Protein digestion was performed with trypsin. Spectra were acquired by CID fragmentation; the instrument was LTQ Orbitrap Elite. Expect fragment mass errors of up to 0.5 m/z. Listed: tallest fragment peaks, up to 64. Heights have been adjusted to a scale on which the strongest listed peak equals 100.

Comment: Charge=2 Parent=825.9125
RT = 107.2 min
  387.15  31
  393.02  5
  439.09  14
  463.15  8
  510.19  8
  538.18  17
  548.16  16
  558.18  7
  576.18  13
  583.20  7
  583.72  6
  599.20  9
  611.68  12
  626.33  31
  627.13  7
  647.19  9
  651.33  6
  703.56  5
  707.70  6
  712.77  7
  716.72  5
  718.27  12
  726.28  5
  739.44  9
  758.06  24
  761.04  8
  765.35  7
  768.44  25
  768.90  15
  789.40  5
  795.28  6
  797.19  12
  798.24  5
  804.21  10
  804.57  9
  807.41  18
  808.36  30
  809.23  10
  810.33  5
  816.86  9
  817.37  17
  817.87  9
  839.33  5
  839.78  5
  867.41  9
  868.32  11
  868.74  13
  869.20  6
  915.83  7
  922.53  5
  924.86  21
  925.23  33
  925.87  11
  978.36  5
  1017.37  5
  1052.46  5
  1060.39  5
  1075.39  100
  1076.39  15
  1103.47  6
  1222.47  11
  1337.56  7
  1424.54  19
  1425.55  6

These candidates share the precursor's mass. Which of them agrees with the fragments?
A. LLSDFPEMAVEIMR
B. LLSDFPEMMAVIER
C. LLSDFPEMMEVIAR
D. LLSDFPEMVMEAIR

A, sequence LLSDFPEMAVEIMR. b and y ions matched in the spectrum: 14 for A, 11 for B, 11 for C and 11 for D.

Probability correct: 0.99
Ion assignments:
538.18  y9²⁺
548.16  y4
558.18  b5-H2O
576.18  b5
611.68  y10²⁺
647.19  y5
712.77  y12²⁺
718.27  y6
816.86  parent-H2O²⁺
978.36  y8
1075.39  y9
1076.39  y9 M+1
1103.47  b10
1222.47  y10
1337.56  y11
1424.54  y12
1425.55  y12 M+1